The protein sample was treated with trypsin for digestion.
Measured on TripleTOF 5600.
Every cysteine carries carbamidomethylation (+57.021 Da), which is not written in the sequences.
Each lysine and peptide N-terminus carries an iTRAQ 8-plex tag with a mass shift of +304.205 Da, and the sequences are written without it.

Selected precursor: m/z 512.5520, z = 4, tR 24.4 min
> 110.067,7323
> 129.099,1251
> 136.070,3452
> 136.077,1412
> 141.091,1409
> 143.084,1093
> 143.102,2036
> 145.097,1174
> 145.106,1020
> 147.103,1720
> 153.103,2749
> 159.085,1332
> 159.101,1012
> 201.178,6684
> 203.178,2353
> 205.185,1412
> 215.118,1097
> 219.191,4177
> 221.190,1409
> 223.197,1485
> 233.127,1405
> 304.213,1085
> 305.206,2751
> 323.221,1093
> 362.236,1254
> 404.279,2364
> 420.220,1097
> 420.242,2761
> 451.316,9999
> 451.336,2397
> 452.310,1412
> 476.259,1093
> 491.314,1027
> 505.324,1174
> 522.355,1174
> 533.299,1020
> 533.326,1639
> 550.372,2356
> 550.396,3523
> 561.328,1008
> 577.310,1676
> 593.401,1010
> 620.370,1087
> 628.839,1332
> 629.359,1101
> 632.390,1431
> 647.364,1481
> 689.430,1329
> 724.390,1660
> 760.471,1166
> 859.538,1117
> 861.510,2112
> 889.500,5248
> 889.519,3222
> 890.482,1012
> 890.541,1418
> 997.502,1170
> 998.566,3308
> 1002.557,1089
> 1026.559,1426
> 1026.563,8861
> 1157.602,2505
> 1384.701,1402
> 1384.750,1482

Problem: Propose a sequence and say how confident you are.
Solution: REGLEHMVQLVK
Confidence in the match: 99%

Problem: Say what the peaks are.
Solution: y1 = 451.316 | y2 = 550.396 | b4 = 760.471 | b5 = 889.500 | b6 = 1026.563 | b7 = 1157.602 | b8^2+ = 628.839 | b9 = 1384.750 | b3-H2O = 629.359 | a5 = 861.510 | a6 = 998.566

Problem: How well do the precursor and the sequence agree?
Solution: The m/z calculates to 512.5540, so the error is -3.9 ppm.

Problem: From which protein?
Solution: Enoyl reductase (ER) domain-containing protein (Ahy_B03g067317, A0A445A6F4), residues 291 to 302; number of other genes with the same peptide: 1.

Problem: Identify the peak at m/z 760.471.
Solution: The m/z 760.471 peak is b4, meaning the first 4 residues (REGL), charge 1+.

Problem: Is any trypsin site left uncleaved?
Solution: missed=1; after R1.